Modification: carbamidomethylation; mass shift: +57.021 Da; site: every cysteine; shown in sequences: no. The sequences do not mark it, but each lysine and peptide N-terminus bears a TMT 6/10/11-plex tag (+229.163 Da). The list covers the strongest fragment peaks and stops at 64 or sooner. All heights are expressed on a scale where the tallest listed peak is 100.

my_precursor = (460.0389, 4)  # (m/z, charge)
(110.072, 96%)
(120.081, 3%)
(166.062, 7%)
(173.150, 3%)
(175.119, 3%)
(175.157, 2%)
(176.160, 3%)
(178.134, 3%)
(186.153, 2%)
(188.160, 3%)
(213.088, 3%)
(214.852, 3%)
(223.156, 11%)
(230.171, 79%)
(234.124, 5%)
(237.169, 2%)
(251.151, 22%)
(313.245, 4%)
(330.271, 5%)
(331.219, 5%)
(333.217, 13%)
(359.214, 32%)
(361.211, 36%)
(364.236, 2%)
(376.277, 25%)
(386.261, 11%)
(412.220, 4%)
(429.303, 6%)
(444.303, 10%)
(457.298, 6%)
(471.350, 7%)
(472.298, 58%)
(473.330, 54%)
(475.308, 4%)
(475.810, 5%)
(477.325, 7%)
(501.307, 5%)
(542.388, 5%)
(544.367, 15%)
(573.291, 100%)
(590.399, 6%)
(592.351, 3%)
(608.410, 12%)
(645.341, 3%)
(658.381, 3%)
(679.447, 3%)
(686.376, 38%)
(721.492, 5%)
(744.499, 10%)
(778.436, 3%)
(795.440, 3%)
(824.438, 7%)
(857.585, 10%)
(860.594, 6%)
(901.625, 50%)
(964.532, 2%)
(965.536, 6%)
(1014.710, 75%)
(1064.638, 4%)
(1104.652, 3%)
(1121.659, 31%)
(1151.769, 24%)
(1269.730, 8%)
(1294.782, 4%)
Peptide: MPDLHLKAPK, 0.99
Modifications: only the fixed ones
Theoretical neutral mass: 1836.1264 Da
Precursor error: +0.1 ppm
Share of listed intensity explained: 70%
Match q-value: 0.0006
From protein: Neuroblast differentiation-associated protein AHNAK (AHNAK, Q09666)
Species: Homo sapiens
Observed mass: 1836.126 Da
Order taken from the database: P2-D3
Ions assigned:
(110.072, 96%) = immonium H
(120.081, 3%) = unknown
(166.062, 7%) = unknown
(173.150, 3%) = unknown
(175.119, 3%) = unknown
(175.157, 2%) = unknown
(176.160, 3%) = unknown
(178.134, 3%) = unknown
(186.153, 2%) = unknown
(188.160, 3%) = unknown
(213.088, 3%) = internal-PD
(214.852, 3%) = unknown
(223.156, 11%) = internal-LH-CO
(230.171, 79%) = intact tag
(234.124, 5%) = unknown
(237.169, 2%) = y2++
(251.151, 22%) = internal-LH
(313.245, 4%) = unknown
(330.271, 5%) = unknown
(331.219, 5%) = unknown
(333.217, 13%) = a1
(359.214, 32%) = unknown
(361.211, 36%) = b1
(364.236, 2%) = internal-LHL
(376.277, 25%) = y1
(386.261, 11%) = unknown
(412.220, 4%) = b5++
(429.303, 6%) = internal-KA
(444.303, 10%) = unknown
(457.298, 6%) = unknown
(471.350, 7%) = internal-LK
(472.298, 58%) = unknown
(473.330, 54%) = y2
(475.308, 4%) = unknown
(475.810, 5%) = unknown
(477.325, 7%) = unknown
(501.307, 5%) = unknown
(542.388, 5%) = internal-LKA
(544.367, 15%) = y3
(573.291, 100%) = b3
(590.399, 6%) = unknown
(592.351, 3%) = unknown
(608.410, 12%) = internal-HLK
(645.341, 3%) = unknown
(658.381, 3%) = a4
(679.447, 3%) = internal-HLKA
(686.376, 38%) = b4
(721.492, 5%) = internal-LHLK
(744.499, 10%) = unknown
(778.436, 3%) = unknown
(795.440, 3%) = unknown
(824.438, 7%) = unknown
(857.585, 10%) = unknown
(860.594, 6%) = unknown
(901.625, 50%) = y4
(964.532, 2%) = unknown
(965.536, 6%) = unknown
(1014.710, 75%) = y5
(1064.638, 4%) = unknown
(1104.652, 3%) = unknown
(1121.659, 31%) = unknown
(1151.769, 24%) = y6
(1269.730, 8%) = unknown
(1294.782, 4%) = unknown

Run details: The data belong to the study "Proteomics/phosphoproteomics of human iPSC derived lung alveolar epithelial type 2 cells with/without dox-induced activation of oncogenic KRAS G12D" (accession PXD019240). Source species: Homo sapiens. The proteins had been digested by trypsin. The mass spectrometer used for acquisition was Q Exactive HF-X. Fragments with a clear isotope pattern were recalculated as singly charged ions.